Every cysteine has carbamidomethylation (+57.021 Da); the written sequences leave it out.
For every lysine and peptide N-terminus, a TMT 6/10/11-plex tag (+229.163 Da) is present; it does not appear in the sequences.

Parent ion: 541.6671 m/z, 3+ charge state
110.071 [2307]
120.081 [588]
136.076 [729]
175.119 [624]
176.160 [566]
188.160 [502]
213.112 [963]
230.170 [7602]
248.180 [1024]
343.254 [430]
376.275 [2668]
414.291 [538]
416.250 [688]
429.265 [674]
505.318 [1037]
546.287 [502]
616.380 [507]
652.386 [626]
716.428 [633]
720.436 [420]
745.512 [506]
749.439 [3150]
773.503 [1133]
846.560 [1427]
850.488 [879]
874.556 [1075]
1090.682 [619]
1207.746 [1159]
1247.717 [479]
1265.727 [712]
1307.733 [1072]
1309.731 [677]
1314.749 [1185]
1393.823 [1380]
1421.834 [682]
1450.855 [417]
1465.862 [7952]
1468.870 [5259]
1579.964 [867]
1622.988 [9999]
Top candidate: WKTPFEK
How sure: almost certain
Modified residues: only the fixed ones
Formula: C70[13C]12H126N13[15N]3O17
Share of listed intensity explained: 52%
Bonds covered: 6 of 6
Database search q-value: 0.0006
Protein's organism: Homo sapiens
Peak labels: 376.275 [y_1]; 505.318 [y_2]; 652.386 [y_3]; 749.439 [y_4]; 850.488 [y_5]; 1207.746 [y_6]; 416.250 [b_1]; 773.503 [b_2]; 874.556 [b_3]; 1247.717 [b_6]; 429.265 [b_3-NH3^2]; 745.512 [a_2]; 846.560 [a_3]; 1622.988 [precursor]; 120.081 [immonium F]; 230.170 [tag ion]

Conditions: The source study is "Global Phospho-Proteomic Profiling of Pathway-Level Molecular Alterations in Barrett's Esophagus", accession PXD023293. Sampled organism(s): Homo sapiens. Experimental condition: material: esophageal biopsy; multiplexed: Barrett's esophagus, paired adjacent normal and non-Barrett's control biopsies. Protein cleavage by trypsin. Note that the instrument was Q Exactive HF-X. Where isotope peaks gave a fragment's charge, it was converted to its singly charged m/z.